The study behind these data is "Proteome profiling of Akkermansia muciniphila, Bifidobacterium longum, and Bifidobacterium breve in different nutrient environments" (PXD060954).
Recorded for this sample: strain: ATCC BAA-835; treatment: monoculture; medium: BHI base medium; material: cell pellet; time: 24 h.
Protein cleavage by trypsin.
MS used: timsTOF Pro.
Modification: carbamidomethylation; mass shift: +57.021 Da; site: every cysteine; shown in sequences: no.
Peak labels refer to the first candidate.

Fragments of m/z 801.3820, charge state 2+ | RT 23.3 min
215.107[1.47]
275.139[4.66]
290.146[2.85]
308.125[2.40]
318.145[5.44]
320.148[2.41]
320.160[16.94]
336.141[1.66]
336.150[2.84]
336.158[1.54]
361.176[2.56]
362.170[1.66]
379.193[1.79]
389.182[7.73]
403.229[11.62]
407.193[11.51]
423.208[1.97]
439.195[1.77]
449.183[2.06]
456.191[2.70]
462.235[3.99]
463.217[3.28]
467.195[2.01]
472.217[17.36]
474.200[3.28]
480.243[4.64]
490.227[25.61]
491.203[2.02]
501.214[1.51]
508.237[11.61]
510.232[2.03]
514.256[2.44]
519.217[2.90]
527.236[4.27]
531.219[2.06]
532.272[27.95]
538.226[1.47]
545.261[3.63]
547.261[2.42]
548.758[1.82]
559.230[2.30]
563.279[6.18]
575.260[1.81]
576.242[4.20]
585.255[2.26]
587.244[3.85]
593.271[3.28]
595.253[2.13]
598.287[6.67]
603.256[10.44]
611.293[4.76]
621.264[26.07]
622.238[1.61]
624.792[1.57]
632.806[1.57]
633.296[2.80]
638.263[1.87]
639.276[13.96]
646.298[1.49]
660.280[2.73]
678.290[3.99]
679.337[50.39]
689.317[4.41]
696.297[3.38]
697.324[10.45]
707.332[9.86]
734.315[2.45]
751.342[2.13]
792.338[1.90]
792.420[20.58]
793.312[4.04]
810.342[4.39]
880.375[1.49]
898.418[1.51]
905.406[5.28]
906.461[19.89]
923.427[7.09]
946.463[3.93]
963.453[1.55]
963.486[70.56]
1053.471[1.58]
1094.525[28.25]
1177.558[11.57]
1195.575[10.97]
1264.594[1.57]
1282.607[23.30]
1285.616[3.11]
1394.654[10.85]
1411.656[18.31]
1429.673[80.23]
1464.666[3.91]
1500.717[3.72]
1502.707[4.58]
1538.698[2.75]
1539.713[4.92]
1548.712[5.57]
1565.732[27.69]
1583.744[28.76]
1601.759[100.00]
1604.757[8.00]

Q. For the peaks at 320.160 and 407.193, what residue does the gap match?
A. The residue matching the gap of 87.033 is serine (S), residue mass 87.032.

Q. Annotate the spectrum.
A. 290.146 is y2+, 403.229 is y3+, 532.272 is y4+, 679.337 is y5+, 792.420 is y6+, 906.461 is y7+, 963.486 is y8+, 1094.525 is y9+, 1195.575 is y10+, 598.287 is y10++, 1282.607 is y11+, 1429.673 is y12+, 1500.717 is y13+, 320.160 is b3+, 407.193 is b4+, 508.237 is b5+, 639.276 is b6+, 696.297 is b7+, 810.342 is b8+, 923.427 is b9+, 514.256 is y4-H2O+, 946.463 is y8-NH3+, 1177.558 is y10-H2O+, 1264.594 is y11-H2O+, 632.806 is y11-H2O++, 633.296 is y11-NH3++, 1411.656 is y12-H2O+, 389.182 is b4-H2O+, 490.227 is b5-H2O+, 621.264 is b6-H2O+, 678.290 is b7-H2O+, 792.338 is b8-H2O+, 793.312 is b8-NH3+, 905.406 is b9-H2O+, 1053.471 is b10-NH3+, 379.193 is a4+, 480.243 is a5+, 1601.759 is prec+, 467.195 is internal FSTM

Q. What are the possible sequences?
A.
1. TAFSTMGNLFELDR | secure

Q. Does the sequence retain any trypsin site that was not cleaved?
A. Missed cleavages: none.

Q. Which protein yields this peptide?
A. Iron-containing alcohol dehydrogenase (Amuc_1911, B2UNK9), residues 356 to 369.

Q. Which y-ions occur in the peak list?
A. y2, y3, y4, y5, y6, y7, y8, y9, y10, y11, y12 and y13.